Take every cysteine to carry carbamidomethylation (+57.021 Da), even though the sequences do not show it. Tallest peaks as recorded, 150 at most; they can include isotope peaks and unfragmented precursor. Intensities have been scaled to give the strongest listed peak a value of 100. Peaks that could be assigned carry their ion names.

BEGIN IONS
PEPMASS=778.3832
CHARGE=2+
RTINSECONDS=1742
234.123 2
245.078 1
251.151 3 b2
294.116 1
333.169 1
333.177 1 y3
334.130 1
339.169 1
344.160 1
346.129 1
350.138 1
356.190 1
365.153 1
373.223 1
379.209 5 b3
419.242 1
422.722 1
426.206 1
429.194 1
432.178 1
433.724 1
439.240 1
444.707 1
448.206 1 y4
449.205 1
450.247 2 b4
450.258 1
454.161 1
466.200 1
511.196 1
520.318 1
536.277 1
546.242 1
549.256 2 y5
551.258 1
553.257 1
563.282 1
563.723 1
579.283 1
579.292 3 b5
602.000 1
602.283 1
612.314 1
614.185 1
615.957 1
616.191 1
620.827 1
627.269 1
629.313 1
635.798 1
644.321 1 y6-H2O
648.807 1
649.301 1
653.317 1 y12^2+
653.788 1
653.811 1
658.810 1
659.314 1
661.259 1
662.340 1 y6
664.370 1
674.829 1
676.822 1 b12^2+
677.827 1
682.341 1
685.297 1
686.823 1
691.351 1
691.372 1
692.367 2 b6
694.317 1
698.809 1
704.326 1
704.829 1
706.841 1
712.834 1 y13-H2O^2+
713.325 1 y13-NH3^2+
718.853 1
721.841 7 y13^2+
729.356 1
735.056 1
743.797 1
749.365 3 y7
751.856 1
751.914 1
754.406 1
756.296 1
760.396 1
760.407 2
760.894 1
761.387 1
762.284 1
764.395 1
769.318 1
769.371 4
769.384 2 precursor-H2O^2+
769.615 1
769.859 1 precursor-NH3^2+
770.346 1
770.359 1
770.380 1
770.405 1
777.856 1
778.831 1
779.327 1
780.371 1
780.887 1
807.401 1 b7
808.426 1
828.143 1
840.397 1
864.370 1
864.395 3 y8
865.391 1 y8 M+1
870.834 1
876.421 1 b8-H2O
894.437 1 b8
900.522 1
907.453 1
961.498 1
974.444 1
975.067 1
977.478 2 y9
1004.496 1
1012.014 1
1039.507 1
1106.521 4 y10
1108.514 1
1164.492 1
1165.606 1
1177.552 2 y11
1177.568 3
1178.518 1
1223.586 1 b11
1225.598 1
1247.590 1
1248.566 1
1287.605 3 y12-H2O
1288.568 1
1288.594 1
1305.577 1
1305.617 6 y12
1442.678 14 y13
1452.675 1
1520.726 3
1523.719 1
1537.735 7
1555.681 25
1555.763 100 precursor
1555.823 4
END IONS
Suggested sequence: LHQAELDSITDEGK
Match probability: 99%
Other possibilities: none
Modified residues: none
Monoisotopic mass: 1554.7526 Da
Error: -0.5 ppm
Intensity explained: 64%
Bond coverage: 12 of 13
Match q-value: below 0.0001
Protein match: Carbonic anhydrase (D1631_01990, A0A3M7LFR2)
Protein positions: 130-143
Neutral mass: 1554.752 Da

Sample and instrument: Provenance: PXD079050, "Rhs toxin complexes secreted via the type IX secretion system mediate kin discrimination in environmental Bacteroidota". Organism of origin: Chryseobacterium nematophagum. Sample details: material: culture supernatant (secreted proteins); genotype: wild type; time: overnight culture; extract: TCA precipitation. The proteins had been digested by trypsin. Data were collected on timsTOF HT.